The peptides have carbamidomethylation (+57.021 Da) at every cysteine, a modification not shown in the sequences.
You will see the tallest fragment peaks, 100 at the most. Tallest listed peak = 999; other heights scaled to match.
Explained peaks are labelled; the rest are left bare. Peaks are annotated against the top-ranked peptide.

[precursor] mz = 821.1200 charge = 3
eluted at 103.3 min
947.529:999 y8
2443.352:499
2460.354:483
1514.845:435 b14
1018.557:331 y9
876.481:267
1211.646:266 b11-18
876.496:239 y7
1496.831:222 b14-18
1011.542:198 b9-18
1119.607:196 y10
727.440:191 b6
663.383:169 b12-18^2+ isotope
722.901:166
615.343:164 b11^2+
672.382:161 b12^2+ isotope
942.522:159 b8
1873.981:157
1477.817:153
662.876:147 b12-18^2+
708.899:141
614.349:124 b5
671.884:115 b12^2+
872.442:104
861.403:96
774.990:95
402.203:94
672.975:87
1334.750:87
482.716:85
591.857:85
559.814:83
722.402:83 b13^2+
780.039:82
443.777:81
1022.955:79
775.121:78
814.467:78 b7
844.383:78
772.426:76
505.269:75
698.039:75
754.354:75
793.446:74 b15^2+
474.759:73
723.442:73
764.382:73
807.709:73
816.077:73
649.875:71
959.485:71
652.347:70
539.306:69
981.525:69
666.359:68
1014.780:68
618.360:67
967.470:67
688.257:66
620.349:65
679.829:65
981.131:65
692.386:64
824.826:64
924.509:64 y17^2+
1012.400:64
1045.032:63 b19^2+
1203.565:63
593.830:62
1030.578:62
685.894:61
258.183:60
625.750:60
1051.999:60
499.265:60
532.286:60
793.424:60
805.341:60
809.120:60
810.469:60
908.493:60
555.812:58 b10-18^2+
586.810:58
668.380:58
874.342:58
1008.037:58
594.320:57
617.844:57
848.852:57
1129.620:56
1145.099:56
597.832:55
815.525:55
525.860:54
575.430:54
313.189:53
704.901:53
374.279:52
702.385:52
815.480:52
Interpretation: KDKEILSQSVTLTAANNFQILK - very likely
Modified residues: none | Intensity explained: 41% | Cleavages seen: 10 of 21 | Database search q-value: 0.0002 | Protein match: Complement C3 (LOC109059061, A0A9R0B3H1)

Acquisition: Digestion protease: trypsin. Spectra from timsTOF Pro.